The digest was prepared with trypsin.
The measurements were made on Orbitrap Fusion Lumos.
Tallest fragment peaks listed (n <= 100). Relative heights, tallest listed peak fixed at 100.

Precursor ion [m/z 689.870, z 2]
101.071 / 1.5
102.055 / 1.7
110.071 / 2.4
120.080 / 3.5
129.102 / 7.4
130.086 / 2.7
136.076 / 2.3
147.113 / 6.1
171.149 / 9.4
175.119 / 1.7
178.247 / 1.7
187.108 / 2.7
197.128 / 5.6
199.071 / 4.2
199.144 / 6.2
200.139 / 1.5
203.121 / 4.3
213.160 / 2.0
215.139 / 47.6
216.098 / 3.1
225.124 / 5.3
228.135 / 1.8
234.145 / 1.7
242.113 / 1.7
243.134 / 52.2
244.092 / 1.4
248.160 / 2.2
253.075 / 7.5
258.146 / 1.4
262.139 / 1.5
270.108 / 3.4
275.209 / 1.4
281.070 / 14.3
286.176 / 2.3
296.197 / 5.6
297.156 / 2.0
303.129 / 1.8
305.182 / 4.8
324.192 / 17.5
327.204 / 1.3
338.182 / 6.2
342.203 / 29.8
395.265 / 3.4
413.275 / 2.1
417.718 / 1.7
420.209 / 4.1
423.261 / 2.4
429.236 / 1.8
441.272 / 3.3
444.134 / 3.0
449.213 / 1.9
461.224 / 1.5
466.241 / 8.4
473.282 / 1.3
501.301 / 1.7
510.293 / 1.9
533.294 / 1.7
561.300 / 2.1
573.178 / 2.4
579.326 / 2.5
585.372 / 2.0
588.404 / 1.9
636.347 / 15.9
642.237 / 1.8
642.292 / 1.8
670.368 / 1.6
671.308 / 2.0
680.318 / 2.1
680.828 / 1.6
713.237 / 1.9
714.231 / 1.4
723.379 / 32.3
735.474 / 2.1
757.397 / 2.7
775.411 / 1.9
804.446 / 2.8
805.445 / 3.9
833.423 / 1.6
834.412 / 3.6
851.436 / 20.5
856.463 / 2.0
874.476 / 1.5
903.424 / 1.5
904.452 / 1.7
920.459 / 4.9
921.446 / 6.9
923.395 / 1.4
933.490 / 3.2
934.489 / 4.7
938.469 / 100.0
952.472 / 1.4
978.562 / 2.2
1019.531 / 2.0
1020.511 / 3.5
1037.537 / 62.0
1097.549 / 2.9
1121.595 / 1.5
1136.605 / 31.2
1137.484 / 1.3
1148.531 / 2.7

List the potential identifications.
EIVVSQSGIQRY (confident, 99%)

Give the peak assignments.
| m/z | ion |
|---|---|
| 338.182 | y2 +RY |
| 466.241 | y3 +Q |
| 579.326 | y4 +I |
| 636.347 | y5 +G |
| 723.379 | y6 +S |
| 851.436 | y7 +Q |
| 938.469 | y8 +S |
| 1037.537 | y9 +V |
| 1136.605 | y10 +V |
| 243.134 | b2 +EI |
| 342.203 | b3 +V |
| 441.272 | b4 +V |
| 449.213 | y3-NH3 |
| 833.423 | y7-H2O |
| 834.412 | y7-NH3 |
| 920.459 | y8-H2O |
| 921.446 | y8-NH3 |
| 461.224 | y8-NH3(2+) |
| 1019.531 | y9-H2O |
| 1020.511 | y9-NH3 |
| 225.124 | b2-H2O |
| 324.192 | b3-H2O |
| 423.261 | b4-H2O |
| 510.293 | b5-H2O |
| 102.055 | a1 |
| 215.139 | a2 |
| 413.275 | a4 |
| 171.149 | int(VV-CO) |
| 187.108 | int(VS) |
| 199.144 | int(VV) |
| 213.160 | int(IV) |
| 216.098 | int(SQ) |
| 258.146 | int(SGI) |
| 286.176 | int(VVS) |
| 303.129 | int(SQS) |
| 101.071 | Imm-Q |
| 136.076 | Imm-Y |